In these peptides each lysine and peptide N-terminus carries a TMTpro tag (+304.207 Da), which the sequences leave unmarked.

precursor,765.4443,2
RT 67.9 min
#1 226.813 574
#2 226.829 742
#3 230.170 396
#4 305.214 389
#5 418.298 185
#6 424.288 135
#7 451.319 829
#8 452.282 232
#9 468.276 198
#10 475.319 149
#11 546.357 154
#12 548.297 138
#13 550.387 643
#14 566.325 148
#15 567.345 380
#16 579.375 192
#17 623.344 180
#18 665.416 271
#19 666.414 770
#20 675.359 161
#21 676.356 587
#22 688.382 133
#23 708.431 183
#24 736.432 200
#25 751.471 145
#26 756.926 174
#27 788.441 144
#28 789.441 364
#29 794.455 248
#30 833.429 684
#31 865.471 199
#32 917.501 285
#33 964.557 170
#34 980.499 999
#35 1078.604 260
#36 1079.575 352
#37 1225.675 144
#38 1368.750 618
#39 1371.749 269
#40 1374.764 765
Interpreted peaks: 451.319 y1 | 550.387 y2 | 665.416 y3 | 794.455 y4 | 964.557 y6 | 1078.604 y7 | 452.282 b1 | 566.325 b2 | 623.344 b3 | 736.432 b4 | 865.471 b5 | 980.499 b6 | 1079.575 b7 | 424.288 a1 | 708.431 a4 | 756.926 precursor-NH3++ | 305.214 cleaved tag
Assignment: FNGLEDVK, 0.99
Mods: only the fixed ones
Chemical formula: C57[13C]14H114N12[15N]4O20
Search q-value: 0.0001
Protein match: Translocation and assembly module TamB C-terminal domain-containing protein (Bd2494, Q6MKB2)
Location: 290-297
Protein's organism: Bdellovibrio bacteriovorus
Observed mass: 1528.874 Da
Residues whose order the peaks leave open: none

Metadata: Biological source: Bdellovibrio bacteriovorus HD100. Conditions of this sample: strain: HD100 and K-12 MG1655; material: cell pellet; genotype: wild type; medium: Ca/HEPES buffer. The peptides come from proteins digested with trypsin. Tandem mass spectra were obtained on Orbitrap Fusion Lumos.